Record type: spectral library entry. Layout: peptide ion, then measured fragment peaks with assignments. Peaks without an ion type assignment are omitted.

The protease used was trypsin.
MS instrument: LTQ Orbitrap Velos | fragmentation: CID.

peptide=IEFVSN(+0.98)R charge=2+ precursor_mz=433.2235
1) mz=175.119 int=47 <y1>
2) mz=215.138 int=283 <a2>
3) mz=243.133 int=649 <b2>
4) mz=312.160 int=24 <y5++>
5) mz=377.177 int=123 <y3>
6) mz=390.201 int=99 <b3>
7) mz=476.245 int=129 <y4>
8) mz=489.269 int=65 <b4>
9) mz=623.313 int=999 <y5>
10) mz=752.352 int=34 <y6>
Certainty: 98%

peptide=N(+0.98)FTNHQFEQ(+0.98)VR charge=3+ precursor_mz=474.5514
1) mz=175.118 int=55 <y1>
2) mz=235.107 int=310 <a2>
3) mz=263.102 int=147 <b2>
4) mz=274.187 int=79 <y2>
5) mz=277.117 int=91 <FE internal>
6) mz=403.229 int=79 <y3>
7) mz=436.687 int=54 <b7-H2O++>
8) mz=445.691 int=49 <b7++>
9) mz=501.208 int=52 <b8-H2O++>
10) mz=529.753 int=120 <y8++>
11) mz=532.270 int=105 <y4>
12) mz=565.728 int=58 <b9-H2O++>
13) mz=571.271 int=109 <y9-H2O++>
14) mz=571.770 int=113 <y9-H2O++ isotope>
15) mz=580.276 int=999 <y9++>
Certainty: 98%

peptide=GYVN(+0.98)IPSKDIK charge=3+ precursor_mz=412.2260
1) mz=136.075 int=54 <immonium Y>
2) mz=147.112 int=16 <y1>
3) mz=193.097 int=325 <a2>
4) mz=221.091 int=114 <b2>
5) mz=260.196 int=146 <y2>
6) mz=320.159 int=42 <b3>
7) mz=393.221 int=16 <y10+++>
8) mz=400.747 int=52 <y7++>
9) mz=458.260 int=183 <y8++>
10) mz=488.240 int=91 <b9++>
11) mz=507.794 int=999 <y9++>
Certainty: 95%

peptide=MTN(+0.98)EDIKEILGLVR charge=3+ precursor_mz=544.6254
1) mz=233.095 int=72 <b2>
2) mz=274.186 int=59 <y2>
3) mz=279.191 int=80 <y5++>
4) mz=387.271 int=90 <y3>
5) mz=444.292 int=999 <y4>
6) mz=481.709 int=57 <b8++>
7) mz=484.312 int=170 <IKEI internal>
8) mz=520.844 int=594 <y9++>
9) mz=529.243 int=91 <b9-H2O++>
10) mz=557.376 int=427 <y5>
11) mz=574.178 int=57 <b5-H2O>
12) mz=585.788 int=62 <b10-H2O++>
13) mz=592.190 int=163 <b5>
14) mz=594.793 int=235 <b10++>
15) mz=642.877 int=82 <y11++>
16) mz=700.392 int=774 <y12++>
17) mz=705.274 int=193 <b6>
18) mz=750.915 int=811 <y13++>
19) mz=962.413 int=72 <b8>
20) mz=1075.497 int=114 <b9>
Certainty: 99%

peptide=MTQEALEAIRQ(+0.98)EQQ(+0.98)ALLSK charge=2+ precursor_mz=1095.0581
1) mz=460.311 int=348 <y4>
2) mz=531.348 int=516 <y5>
3) mz=660.392 int=187 <y6>
4) mz=771.421 int=177 <y7-NH3>
5) mz=788.445 int=336 <y7>
6) mz=829.886 int=693 <b14++>
7) mz=850.460 int=593 <y15++>
8) mz=856.407 int=862 <b15-H2O++>
9) mz=865.406 int=999 <b15++>
10) mz=874.394 int=309 <b8>
11) mz=912.945 int=299 <b16-H2O++>
12) mz=917.491 int=234 <y8>
13) mz=921.947 int=380 <b16++>
14) mz=978.500 int=188 <b17++>
15) mz=987.480 int=388 <b9>
16) mz=1022.001 int=184 <b18++>
17) mz=1046.537 int=233 <y9>
18) mz=1143.582 int=393 <b10>
19) mz=1202.638 int=462 <y10>
20) mz=1272.611 int=327 <b11>
21) mz=1315.724 int=200 <y11>
22) mz=1386.754 int=529 <y12>
23) mz=1401.663 int=931 <b12>
24) mz=1515.795 int=315 <y13>
25) mz=1529.726 int=431 <b13>
26) mz=1628.895 int=185 <y14>
27) mz=1658.762 int=783 <b14>
28) mz=1729.802 int=632 <b15>
29) mz=1842.884 int=934 <b16>
30) mz=1955.955 int=718 <b17>
Certainty: 99%